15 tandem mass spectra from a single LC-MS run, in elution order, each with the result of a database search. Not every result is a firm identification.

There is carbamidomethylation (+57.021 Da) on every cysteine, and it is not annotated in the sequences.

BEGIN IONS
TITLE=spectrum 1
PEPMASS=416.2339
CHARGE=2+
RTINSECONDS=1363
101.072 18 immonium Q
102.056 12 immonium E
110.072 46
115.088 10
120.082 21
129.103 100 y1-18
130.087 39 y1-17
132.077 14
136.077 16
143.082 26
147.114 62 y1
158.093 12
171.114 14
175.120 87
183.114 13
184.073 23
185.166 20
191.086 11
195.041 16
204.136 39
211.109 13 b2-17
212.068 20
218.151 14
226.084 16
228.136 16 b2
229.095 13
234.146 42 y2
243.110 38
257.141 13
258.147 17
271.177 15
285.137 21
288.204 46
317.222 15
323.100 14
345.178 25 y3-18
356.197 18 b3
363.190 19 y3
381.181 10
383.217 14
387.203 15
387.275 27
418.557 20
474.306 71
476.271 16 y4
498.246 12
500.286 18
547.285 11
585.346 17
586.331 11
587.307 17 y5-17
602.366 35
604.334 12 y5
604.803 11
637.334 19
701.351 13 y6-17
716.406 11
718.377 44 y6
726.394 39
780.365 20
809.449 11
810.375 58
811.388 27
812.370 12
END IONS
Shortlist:
- INQLESK: highly likely, 95%
Modifications: none
Monoisotopic mass: 830.4498 Da
Precursor error: +4.2 ppm
Bonds covered: 6 of 6
Residues the ladder does not order: none

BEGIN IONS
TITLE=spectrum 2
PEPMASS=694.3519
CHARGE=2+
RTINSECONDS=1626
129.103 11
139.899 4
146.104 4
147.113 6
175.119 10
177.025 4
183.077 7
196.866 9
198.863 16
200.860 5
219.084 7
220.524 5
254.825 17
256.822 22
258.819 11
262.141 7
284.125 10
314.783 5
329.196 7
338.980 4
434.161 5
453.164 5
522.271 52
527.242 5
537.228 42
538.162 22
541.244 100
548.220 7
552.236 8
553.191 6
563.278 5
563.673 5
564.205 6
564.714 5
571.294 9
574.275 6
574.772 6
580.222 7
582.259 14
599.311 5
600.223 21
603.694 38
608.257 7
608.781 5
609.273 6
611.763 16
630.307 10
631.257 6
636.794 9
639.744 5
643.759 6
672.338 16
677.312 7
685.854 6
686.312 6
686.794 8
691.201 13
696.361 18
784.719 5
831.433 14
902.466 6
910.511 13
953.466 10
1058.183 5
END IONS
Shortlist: no reliable match

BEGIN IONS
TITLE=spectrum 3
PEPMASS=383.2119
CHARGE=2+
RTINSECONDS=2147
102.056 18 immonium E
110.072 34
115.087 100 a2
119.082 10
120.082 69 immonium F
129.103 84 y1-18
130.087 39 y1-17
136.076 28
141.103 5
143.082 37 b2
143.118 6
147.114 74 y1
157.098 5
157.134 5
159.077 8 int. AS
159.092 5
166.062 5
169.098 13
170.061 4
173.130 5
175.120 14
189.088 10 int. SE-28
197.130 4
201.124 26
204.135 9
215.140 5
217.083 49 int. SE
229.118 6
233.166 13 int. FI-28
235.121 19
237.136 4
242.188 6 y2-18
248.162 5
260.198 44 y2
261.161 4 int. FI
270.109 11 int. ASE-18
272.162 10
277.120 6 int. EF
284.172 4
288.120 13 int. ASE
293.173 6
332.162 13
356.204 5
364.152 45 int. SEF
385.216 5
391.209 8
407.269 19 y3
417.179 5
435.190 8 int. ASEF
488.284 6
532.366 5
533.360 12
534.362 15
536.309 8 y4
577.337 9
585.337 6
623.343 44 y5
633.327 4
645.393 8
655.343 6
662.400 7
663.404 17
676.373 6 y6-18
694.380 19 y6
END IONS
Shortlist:
- AASEFIK: almost certain, 98%
Modifications: none
Monoisotopic mass: 764.4069 Da
Precursor error: +3.1 ppm
Bonds covered: 6 of 6
Residues the ladder does not order: none

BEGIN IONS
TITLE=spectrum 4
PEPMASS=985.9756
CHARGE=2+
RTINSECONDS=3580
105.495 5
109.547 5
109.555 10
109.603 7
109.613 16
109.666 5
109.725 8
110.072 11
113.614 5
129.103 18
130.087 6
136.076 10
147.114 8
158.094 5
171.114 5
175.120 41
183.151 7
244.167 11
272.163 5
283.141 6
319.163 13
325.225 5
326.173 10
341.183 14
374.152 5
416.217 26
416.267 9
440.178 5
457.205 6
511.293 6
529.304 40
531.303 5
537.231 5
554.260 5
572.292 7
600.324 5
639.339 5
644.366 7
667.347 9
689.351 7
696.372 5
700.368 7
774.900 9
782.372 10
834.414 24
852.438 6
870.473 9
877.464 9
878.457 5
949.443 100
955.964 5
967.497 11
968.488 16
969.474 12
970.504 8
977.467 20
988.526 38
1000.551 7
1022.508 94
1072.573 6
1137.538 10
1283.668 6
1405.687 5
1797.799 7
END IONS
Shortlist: not identified

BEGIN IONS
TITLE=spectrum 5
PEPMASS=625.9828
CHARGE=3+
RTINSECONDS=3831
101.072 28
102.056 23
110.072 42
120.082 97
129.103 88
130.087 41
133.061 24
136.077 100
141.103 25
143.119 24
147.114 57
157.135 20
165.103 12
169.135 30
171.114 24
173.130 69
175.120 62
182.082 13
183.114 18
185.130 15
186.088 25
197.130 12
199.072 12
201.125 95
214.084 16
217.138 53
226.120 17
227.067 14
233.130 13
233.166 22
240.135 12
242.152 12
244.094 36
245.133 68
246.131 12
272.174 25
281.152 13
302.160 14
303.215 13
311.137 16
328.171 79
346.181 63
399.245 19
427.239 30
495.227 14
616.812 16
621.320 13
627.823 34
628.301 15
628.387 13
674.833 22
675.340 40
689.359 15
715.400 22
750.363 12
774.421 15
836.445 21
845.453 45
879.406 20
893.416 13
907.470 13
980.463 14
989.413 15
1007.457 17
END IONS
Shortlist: no reliable match

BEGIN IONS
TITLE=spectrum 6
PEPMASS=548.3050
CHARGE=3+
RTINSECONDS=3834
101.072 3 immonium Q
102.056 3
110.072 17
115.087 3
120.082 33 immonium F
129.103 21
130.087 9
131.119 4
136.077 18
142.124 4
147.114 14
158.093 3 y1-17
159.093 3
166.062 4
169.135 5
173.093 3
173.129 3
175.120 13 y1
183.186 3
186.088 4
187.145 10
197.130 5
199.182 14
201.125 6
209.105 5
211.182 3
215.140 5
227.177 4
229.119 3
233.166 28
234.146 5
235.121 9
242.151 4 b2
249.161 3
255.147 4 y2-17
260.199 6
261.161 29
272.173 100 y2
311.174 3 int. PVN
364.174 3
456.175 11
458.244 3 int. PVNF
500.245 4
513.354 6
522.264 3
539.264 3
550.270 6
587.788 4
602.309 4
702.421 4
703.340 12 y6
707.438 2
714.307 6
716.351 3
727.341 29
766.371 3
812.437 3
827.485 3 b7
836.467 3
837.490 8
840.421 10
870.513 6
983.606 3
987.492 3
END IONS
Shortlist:
- LQKPVNFITTNDPR: highly likely, 85%
Modifications: none
Monoisotopic mass: 1641.8839 Da
Precursor error: +5.7 ppm
Bonds covered: 5 of 13
Residues the ladder does not order: L1-Q2, K3-F7, T9-D12

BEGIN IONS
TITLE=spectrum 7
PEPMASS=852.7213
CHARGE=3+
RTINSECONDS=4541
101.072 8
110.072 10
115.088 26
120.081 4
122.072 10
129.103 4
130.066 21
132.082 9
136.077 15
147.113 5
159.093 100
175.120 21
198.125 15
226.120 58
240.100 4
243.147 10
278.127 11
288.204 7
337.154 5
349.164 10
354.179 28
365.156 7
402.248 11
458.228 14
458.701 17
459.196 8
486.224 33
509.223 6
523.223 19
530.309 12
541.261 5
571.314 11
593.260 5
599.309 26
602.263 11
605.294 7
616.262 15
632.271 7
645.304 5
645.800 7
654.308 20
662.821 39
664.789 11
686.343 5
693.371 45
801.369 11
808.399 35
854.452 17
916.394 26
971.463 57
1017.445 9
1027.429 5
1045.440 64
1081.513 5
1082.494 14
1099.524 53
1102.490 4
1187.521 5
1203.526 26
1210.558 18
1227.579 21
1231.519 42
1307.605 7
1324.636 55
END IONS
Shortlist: no peptide assigned

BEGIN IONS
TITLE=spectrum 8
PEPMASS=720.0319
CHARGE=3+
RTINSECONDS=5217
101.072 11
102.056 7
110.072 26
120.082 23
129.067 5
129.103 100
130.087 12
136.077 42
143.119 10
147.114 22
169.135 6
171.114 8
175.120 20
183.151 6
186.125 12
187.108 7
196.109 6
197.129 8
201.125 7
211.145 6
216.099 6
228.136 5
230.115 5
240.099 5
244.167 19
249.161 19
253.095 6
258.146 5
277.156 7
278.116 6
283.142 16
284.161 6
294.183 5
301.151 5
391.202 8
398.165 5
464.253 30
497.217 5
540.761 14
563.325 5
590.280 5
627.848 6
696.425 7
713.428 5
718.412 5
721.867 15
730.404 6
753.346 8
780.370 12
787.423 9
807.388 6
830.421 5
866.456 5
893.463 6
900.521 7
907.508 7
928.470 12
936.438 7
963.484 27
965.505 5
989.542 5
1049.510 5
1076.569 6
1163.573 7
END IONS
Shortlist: unidentified

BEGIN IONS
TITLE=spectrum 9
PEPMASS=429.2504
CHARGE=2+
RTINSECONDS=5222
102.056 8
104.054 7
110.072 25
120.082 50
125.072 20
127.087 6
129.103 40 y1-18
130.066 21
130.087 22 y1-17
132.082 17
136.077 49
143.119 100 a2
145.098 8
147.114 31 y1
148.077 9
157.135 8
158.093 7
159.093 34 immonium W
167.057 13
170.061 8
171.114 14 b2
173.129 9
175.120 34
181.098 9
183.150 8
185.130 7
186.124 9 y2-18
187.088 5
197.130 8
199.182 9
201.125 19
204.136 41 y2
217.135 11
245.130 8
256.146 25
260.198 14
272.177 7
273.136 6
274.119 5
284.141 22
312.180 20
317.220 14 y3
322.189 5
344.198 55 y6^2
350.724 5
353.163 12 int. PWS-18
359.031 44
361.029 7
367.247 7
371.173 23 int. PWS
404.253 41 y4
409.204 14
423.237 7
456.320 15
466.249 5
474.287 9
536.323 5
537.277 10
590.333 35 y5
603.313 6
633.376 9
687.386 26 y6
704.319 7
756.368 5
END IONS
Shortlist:
- GLPWSIGK: almost certain, 98%
Modifications: none
Monoisotopic mass: 856.4807 Da
Precursor error: +6.5 ppm
Bonds covered: 6 of 7
Residues the ladder does not order: G1-L2

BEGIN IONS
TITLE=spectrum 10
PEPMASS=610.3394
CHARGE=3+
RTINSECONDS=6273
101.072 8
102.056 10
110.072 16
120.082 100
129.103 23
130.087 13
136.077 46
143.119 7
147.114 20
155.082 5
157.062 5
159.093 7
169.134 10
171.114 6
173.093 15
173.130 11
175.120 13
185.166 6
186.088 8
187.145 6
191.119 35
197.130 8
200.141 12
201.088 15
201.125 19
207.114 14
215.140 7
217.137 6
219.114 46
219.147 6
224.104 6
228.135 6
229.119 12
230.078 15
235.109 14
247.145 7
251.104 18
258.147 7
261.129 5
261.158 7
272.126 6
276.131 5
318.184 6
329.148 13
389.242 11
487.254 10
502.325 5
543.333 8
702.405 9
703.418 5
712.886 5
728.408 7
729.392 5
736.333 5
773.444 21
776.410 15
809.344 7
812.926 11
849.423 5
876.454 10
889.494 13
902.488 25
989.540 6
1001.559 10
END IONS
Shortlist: unknown

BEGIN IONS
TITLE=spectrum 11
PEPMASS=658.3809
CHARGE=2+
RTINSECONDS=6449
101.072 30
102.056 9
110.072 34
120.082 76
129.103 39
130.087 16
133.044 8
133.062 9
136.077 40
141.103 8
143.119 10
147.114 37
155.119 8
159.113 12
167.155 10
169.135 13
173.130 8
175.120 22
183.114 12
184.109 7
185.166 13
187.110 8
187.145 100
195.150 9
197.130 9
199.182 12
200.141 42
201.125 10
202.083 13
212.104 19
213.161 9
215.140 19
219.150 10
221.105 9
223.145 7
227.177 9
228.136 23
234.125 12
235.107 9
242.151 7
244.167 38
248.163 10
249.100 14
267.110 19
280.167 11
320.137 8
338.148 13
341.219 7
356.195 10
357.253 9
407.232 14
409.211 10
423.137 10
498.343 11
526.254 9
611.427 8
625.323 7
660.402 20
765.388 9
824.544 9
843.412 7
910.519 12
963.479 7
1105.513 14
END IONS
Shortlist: no reliable match

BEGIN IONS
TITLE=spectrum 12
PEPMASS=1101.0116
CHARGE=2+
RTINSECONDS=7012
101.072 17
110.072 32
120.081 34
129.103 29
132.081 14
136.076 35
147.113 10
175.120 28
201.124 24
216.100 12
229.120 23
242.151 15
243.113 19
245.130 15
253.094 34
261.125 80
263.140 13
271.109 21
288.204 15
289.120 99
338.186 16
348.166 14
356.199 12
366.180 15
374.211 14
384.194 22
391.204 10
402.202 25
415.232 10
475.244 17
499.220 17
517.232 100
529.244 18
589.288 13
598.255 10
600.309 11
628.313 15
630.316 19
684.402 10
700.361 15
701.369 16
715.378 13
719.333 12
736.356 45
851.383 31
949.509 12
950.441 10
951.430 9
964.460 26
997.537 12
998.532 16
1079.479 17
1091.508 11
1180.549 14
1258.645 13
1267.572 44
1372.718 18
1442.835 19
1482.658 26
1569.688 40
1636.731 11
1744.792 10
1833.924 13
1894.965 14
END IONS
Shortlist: no peptide assigned

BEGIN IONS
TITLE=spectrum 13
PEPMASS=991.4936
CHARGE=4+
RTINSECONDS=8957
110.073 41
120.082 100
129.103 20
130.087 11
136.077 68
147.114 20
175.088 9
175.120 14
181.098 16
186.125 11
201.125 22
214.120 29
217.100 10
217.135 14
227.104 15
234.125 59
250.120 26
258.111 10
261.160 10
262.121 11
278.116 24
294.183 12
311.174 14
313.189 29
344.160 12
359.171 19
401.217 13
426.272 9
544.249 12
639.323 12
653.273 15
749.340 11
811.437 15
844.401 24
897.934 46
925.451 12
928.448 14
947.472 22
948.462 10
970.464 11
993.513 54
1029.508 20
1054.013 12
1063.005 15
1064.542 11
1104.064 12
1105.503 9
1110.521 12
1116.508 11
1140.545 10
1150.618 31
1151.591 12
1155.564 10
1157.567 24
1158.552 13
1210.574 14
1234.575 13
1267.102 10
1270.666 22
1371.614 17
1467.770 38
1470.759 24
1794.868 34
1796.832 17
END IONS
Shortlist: none found

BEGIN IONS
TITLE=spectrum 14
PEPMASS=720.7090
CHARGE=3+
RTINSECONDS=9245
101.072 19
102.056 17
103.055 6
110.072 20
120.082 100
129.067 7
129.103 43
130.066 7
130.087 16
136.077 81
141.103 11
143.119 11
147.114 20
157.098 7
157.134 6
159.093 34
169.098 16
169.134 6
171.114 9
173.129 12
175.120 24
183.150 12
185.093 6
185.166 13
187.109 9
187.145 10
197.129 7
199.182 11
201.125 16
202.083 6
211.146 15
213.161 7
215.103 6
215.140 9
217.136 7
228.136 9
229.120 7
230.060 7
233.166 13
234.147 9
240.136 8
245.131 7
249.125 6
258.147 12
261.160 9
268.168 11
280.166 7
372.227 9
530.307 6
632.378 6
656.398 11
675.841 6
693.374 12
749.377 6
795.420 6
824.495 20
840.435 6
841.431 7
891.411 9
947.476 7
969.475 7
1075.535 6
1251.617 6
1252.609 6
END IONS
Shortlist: none found

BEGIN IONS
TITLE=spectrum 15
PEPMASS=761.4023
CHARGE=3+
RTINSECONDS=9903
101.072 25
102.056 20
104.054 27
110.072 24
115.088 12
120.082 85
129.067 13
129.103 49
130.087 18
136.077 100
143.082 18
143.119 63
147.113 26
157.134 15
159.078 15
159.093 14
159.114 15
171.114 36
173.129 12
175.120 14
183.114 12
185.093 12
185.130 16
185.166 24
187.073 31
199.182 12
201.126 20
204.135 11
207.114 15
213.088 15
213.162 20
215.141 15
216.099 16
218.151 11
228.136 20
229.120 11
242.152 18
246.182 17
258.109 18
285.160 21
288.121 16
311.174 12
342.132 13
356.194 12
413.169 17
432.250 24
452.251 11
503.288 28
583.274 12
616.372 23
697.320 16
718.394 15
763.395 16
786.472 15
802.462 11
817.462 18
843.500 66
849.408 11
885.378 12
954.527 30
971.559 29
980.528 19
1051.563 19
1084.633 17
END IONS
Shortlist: no reliable match

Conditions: The sample analysed here came from Candida albicans. Experimental condition: material: isolated mitochondria; extract: FASP trypsin digest. The sample was digested using trypsin. Fragmentation: HCD; instrument: LTQ Orbitrap Elite.